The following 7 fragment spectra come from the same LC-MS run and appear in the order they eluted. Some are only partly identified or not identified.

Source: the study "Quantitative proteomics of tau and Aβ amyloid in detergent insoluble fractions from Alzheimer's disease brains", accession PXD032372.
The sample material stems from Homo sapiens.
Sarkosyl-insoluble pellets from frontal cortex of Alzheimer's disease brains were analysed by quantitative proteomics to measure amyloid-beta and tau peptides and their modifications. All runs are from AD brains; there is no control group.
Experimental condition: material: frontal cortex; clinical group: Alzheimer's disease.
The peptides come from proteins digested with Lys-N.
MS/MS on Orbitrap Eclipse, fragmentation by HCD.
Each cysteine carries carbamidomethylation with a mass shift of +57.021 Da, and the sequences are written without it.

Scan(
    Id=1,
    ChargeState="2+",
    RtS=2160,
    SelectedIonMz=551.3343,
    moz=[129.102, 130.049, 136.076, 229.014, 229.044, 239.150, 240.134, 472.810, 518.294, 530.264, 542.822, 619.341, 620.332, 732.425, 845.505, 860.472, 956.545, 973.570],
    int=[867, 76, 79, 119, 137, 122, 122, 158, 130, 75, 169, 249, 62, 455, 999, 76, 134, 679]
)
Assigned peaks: 239.150 b2-H2O, 240.134 b2-NH3, 518.294 y4, 542.822 parent-NH3++, 619.341 y5, 732.425 y6, 845.505 y7, 956.545 y8-NH3, 973.570 y8
Likeliest peptide: KQLLTERTL - very strong, 99%
Residues the ladder does not order: E6-L9

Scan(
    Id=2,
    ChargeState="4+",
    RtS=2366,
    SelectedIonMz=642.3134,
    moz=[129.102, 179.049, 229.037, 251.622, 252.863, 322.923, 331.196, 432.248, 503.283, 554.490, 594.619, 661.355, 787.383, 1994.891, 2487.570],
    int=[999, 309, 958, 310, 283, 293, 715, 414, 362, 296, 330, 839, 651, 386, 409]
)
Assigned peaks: 129.102 y1-H2O, 331.196 y3, 432.248 y4, 503.283 y5, 661.355 y7, 787.383 b14++, 1994.891 y20-NH3
Likeliest peptide: KLEAIEDDSVKETDSSSASAATPSK - weak, 60%

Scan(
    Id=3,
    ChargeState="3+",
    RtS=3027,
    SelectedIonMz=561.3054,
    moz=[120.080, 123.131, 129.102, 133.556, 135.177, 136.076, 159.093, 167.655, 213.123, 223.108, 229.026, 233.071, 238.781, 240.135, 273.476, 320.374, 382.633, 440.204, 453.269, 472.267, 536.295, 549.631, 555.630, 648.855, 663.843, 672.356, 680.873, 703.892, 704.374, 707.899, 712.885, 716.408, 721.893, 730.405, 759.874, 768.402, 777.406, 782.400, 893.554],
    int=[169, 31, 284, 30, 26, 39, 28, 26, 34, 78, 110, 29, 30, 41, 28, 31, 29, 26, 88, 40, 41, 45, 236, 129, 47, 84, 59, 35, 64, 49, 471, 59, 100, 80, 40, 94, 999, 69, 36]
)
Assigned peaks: 120.080 imm(F), 136.076 imm(Y), 223.108 y2, 240.135 b2-H2O, 453.269 y8++, 555.630 parent-NH3+++, 648.855 y11++, 672.356 b11-NH3++, 680.873 b11++, 704.374 y12-NH3++, 712.885 y12++, 721.893 b12-NH3++, 730.405 b12++, 768.402 y13-H2O++, 777.406 y13++
Likeliest peptide: KEQYIDRTRVAVFG - strong, 90%
Residues the ladder does not order: Y4-D6, R7-A11, F13-G14

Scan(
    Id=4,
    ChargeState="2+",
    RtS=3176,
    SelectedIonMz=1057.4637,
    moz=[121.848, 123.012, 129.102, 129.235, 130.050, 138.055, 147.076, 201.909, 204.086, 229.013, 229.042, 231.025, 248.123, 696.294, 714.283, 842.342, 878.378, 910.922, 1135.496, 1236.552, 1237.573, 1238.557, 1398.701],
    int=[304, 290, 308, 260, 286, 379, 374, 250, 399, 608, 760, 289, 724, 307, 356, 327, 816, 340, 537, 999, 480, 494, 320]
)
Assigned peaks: 130.050 y1-NH3, 147.076 y1, 248.123 y2, 878.378 y8, 1135.496 b9, 1236.552 b10
Likeliest peptide: KICEQFEAETPTDSETTQ - weak, 60%

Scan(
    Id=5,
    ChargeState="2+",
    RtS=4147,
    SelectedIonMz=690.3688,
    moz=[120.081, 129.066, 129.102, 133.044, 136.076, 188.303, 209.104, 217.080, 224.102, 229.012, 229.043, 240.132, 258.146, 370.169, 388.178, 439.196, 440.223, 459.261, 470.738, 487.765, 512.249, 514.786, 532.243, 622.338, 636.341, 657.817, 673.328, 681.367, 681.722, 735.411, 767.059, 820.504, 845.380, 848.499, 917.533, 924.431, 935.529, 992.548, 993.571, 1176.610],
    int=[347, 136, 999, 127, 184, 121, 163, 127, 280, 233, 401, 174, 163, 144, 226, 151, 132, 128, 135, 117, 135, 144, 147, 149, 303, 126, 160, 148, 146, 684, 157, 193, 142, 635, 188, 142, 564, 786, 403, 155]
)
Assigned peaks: 129.066 y2-H2O, 370.169 y5-H2O, 388.178 y5, 440.223 b4, 459.261 b9-H2O++, 487.765 b10-H2O++, 532.243 y7, 636.341 b6, 681.367 parent-H2O++, 735.411 b7, 820.504 a8, 848.499 b8, 917.533 b9-H2O, 935.529 b9, 992.548 b10
Likeliest peptide: [Acetyl]-SGPRPVVLSGPSGAG - strong, 90%
Residues the ladder does not order: S1-R4, P5-V6, P11-G15

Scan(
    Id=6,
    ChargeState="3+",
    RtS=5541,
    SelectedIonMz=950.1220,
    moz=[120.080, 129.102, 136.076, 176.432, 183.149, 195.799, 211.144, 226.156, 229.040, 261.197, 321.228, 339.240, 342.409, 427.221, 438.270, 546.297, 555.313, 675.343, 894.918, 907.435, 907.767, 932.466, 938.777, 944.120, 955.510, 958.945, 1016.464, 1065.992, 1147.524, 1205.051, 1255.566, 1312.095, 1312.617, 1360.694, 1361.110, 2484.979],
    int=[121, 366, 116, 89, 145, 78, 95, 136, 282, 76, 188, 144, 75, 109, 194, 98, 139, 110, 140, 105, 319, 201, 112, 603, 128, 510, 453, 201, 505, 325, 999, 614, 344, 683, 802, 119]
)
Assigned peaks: 120.080 imm(F), 136.076 imm(Y), 183.149 int PI-CO, 211.144 int PI, 226.156 b2, 321.228 b3-H2O, 339.240 b3, 427.221 int PITD, 546.297 y5, 555.313 b5, 675.343 y6, 894.918 y14++, 932.466 b8, 944.120 parent-H2O+++, 958.945 y15++, 1016.464 y16++, 1065.992 y17++, 1147.524 y18++, 1205.051 y19++, 1255.566 y20++, 1312.095 y21++
Likeliest peptide: KPITDYVDQQFEQYFRDESGLNR - strong, 90%
Residues the ladder does not order: K1-P2, Q10-D17, S19-R23

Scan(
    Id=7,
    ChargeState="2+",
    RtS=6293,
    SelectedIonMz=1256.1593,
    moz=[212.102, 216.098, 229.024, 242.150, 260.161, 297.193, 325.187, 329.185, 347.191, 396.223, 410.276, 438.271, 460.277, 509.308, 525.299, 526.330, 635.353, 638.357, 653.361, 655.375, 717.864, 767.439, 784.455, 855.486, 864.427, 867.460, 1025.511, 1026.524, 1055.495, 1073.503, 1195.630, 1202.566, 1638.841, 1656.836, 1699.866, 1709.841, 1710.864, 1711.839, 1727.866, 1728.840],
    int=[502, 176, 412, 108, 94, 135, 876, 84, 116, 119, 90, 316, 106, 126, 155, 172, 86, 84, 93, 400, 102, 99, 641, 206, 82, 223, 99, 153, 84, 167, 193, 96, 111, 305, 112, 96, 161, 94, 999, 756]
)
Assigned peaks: 212.102 int PN, 216.098 int SQ, 242.150 y2-H2O, 260.161 y2, 325.187 int PNI, 329.185 y3-H2O, 347.191 y3, 396.223 int LAPN, 438.271 int PNII, 460.277 y4, 509.308 b5-NH3, 525.299 int PNIIS, 526.330 b5, 638.357 b6-NH3, 653.361 int PNIISQ, 655.375 b6, 767.439 y7-NH3, 784.455 y7, 855.486 y8, 864.427 b17++, 867.460 b8, 1025.511 b10, 1026.524 b20++, 1195.630 b12, 1638.841 b16-H2O, 1656.836 b16, 1699.866 a17, 1709.841 b17-H2O, 1710.864 b17-NH3, 1727.866 b17
Likeliest peptide: KALNVEPDGTGLTCSLAPNIISQL - strong, 90%
Residues the ladder does not order: K1-V5, P7-D8, G9-T10, G11-L12, T13-L16, P18-I20, Q23-L24